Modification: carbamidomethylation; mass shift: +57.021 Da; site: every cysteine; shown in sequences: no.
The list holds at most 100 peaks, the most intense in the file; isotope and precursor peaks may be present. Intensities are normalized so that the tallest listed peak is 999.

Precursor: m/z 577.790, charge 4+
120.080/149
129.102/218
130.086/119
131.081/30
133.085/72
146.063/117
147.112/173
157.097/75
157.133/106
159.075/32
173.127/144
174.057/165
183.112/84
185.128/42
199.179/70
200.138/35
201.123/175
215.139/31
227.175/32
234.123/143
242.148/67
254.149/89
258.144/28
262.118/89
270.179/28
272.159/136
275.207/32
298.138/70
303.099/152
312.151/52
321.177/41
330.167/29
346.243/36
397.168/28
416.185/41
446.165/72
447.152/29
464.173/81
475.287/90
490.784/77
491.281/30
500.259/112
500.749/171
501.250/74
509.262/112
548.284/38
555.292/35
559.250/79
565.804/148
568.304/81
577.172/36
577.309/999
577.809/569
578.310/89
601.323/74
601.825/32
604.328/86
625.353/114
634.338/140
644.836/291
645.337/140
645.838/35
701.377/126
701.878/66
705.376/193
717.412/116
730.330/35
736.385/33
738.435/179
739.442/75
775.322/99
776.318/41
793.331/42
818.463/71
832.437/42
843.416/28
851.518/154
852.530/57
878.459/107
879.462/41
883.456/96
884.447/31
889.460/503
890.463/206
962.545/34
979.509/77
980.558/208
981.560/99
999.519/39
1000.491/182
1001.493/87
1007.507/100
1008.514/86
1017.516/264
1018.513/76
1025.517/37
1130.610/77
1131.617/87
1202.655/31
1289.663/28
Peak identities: 147.112 y1, 275.207 y2, 346.243 y3, 475.287 y4, 604.328 y5, 717.412 y6, 832.437 y7, 889.460 y8, 1017.516 y9, 509.262 y9^2, 1130.610 y10, 565.804 y10^2, 601.323 y11^2, 644.836 y12^2, 701.377 y13^2, 262.118 b2, 464.173 b4, 793.331 b7, 129.102 y1-H2O, 130.086 y1-NH3, 1000.491 y9-NH3, 500.259 y9-H2O^2, 500.749 y9-NH3^2, 446.165 b4-H2O, 447.152 b4-NH3, 559.250 b5-H2O, 775.322 b7-H2O, 234.123 a2, 131.081 internal SA-CO, 157.133 internal AI-CO, 159.075 internal SA, 173.127 internal SL-CO, 183.112 internal SL-H2O, 185.128 internal AI, 199.179 internal LI-CO, 200.138 internal AK, 201.123 internal SL, 227.175 internal LI, 242.148 internal IQ, 254.149 internal ISA-H2O, 272.159 internal ISA, 330.167 internal SLE, 120.080 F immonium, 501.250 y9-NH3^2 M+1, 601.825 y11^2 M+1, 645.337 y12^2 M+1, 645.838 y12^2 M+2, 701.878 y13^2 M+1, 890.463 y8 M+1, 1001.493 y9-NH3 M+1, 1018.513 y9 M+1, 1131.617 y10 M+1
Assignment: NFDSLESLISAIQGDIEEAKK selected as M+1 (prob. 0.90)
Molecular formula: C100H163N25O37 | Intensity explained: 53% | Cleavages seen: 16 of 20 | Protein match: Riboflavin kinase (RFK, Q969G6) | Location: 108-128 | Species: Homo sapiens

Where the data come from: Material from Homo sapiens was analysed. Sample conditions: run type: fraction series; strain: HEK293; material: cells; dose: 1 mg peptide; fraction: 01. The digesting enzyme was trypsin. The data were collected using HCD fragmentation.